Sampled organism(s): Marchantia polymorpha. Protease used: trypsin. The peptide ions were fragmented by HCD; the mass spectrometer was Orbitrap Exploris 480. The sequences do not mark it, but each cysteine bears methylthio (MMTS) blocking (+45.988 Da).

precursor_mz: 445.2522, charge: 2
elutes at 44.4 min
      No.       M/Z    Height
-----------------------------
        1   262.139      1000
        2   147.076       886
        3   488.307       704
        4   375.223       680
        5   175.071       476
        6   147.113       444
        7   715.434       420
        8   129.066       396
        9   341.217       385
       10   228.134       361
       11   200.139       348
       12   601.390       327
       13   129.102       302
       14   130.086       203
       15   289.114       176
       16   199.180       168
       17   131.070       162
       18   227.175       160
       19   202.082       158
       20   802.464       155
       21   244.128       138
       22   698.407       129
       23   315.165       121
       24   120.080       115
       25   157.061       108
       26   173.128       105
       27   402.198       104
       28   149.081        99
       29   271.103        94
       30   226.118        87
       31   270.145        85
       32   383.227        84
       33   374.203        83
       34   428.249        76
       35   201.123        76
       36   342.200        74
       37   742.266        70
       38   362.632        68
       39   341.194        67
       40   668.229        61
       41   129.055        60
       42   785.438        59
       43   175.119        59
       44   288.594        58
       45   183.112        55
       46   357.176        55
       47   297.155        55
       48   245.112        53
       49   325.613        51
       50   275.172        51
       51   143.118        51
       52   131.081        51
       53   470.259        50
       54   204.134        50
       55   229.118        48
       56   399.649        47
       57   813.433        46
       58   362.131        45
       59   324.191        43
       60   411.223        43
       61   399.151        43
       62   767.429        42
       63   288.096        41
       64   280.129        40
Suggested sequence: SSNILLDK
Match confidence: tentative
Also possible: SSNILIDK (tentative)
Mass alone cannot separate the I and L versions.
Peak assignments, taking the likeliest candidate: y1-H2O 129.102, y1-NH3 130.086, a2 147.076, y1 147.113, b2-H2O 157.061, b2 175.071, IL-CO internal 199.180, NI-CO internal 200.139, LD-CO internal 201.123, SN internal 202.082, IL internal 227.175, NI internal 228.134, LD internal 229.118, y2-H2O 244.128, y2-NH3 245.112, y2 262.139, b3-H2O 271.103, b3 289.114, SNI-H2O internal 297.155, SNI internal 315.165, NIL internal 341.217, LLD internal 342.200, a4 374.203, y3 375.223, b4 402.198, SNIL internal 428.249, y4 488.307, y5 601.390, y6-NH3 698.407, y6 715.434, y7-NH3 785.438, y7 802.464